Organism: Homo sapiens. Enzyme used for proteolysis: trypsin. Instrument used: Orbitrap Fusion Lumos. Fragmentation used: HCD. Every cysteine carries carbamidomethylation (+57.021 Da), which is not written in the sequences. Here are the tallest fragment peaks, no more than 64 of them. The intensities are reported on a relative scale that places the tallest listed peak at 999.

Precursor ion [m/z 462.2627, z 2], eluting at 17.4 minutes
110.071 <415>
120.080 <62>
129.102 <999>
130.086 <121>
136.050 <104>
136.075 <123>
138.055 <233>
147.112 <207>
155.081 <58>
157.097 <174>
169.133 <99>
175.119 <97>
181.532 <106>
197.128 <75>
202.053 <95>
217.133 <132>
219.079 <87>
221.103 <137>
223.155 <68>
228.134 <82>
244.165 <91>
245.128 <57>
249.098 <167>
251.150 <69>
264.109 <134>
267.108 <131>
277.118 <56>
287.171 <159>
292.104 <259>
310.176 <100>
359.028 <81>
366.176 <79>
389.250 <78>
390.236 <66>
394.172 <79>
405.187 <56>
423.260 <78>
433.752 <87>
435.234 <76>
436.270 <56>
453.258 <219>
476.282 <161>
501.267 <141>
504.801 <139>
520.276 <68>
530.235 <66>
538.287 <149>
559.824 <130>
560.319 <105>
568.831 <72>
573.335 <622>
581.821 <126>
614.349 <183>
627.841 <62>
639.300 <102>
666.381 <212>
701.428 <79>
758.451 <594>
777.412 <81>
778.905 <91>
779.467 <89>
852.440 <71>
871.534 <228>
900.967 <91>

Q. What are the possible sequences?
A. {"GSLKDIYK": "almost certain, 99%"}

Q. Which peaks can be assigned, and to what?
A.
m/z 129.102: y1-H2O
m/z 130.086: y1-NH3
m/z 136.075: imm Y
m/z 147.112: y1
m/z 310.176: y2
m/z 390.236: y6^2+
m/z 423.260: y3
m/z 433.752: y7^2+
m/z 453.258: precursor-H2O^2+
m/z 501.267: b5
m/z 520.276: y4-H2O
m/z 538.287: y4
m/z 614.349: b6
m/z 666.381: y5
m/z 777.412: b7
m/z 779.467: y6

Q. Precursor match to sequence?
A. With a calculated m/z of 462.2635, the error comes to -1.7 ppm.